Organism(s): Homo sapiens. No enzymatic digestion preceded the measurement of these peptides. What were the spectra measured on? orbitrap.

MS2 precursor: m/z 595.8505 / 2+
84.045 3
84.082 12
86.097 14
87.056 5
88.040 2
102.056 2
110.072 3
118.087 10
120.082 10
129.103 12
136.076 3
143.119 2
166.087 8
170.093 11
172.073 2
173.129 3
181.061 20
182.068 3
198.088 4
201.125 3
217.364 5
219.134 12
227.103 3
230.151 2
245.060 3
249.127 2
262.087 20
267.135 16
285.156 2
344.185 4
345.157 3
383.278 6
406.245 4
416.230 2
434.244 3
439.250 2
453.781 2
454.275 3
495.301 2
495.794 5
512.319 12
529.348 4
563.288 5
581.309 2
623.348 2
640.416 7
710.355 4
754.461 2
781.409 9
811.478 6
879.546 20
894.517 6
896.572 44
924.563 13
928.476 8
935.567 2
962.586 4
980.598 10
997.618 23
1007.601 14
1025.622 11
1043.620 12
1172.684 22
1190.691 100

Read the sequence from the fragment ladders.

The precursor's neutral mass is 1189.686 Da, given m/z 595.8505 and charge 2+.

b series, read from the N-terminus, starting from a proton (1.007):
b 383.278: +382.271 = an open gap
b 512.319: +129.041 = E
b 640.416: +128.097 = K
b 754.461: +114.045 = N
b 811.478: +57.017 = G
b 924.563: +113.085 = L/I
b 1025.622: +101.059 = T
Going from the last b ion to the whole peptide (MH+ minus water): 147.06 = F

What the steps support is [382.271]EKNGLTF; they leave the rest open. Read L as L or I.

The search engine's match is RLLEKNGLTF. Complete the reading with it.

382.271 Da is RLL, whose residues add up to 382.269.
Total: 1189.682 Da calculated, 1189.686 Da from the precursor.

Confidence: firm, 99%
Identified fragments: 166.087: y1; 267.135: y2; 383.278: b3; 512.319: b4; 640.416: b5; 754.461: b6; 811.478: b7; 406.245: b7++; 924.563: b8; 1025.622: b9; 249.127: y2-H2O; 495.301: b4-NH3; 453.781: b8-H2O++; 454.275: b8-NH3++; 1007.601: b9-H2O; 896.572: a8; 997.618: a9; 1190.691: parent; 285.156: int. NGL; 84.045: E-H2O immonium; 84.082: K-NH3 immonium; 86.097: L/I immonium; 87.056: N immonium; 102.056: E immonium; 120.082: F immonium